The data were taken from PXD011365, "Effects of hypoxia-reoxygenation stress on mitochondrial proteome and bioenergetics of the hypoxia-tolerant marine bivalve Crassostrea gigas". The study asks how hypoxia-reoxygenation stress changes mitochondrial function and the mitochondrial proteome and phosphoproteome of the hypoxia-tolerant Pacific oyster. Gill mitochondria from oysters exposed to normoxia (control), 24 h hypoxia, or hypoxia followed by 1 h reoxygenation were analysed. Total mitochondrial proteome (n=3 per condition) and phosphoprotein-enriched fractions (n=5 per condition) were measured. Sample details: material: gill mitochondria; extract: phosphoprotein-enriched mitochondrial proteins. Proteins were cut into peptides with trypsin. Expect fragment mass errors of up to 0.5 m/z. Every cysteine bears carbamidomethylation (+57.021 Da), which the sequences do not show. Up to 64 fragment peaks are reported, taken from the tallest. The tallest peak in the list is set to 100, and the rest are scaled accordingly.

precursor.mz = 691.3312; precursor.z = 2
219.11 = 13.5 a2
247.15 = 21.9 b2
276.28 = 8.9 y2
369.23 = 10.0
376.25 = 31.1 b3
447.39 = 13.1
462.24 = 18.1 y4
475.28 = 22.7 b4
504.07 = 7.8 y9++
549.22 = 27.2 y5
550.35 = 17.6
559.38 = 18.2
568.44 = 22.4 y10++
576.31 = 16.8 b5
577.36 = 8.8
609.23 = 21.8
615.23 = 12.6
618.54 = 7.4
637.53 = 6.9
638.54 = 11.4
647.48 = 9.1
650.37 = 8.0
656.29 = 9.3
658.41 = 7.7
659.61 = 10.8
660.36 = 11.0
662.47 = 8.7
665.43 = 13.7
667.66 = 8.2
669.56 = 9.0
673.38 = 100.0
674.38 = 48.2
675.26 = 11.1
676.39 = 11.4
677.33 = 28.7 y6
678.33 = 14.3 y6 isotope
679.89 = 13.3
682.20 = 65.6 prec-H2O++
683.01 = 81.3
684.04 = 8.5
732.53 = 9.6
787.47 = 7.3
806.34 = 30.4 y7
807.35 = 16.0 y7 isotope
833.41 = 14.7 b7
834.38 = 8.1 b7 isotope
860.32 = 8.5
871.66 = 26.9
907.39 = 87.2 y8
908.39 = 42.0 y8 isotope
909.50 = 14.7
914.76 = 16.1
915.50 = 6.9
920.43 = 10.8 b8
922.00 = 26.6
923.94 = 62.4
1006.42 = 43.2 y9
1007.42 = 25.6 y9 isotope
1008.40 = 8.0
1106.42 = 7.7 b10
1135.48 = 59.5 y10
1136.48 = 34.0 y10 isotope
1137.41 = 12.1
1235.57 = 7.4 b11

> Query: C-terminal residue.
The residue is lysine (K).

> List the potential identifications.
FVEVTEQSGEEK
Confidence: very likely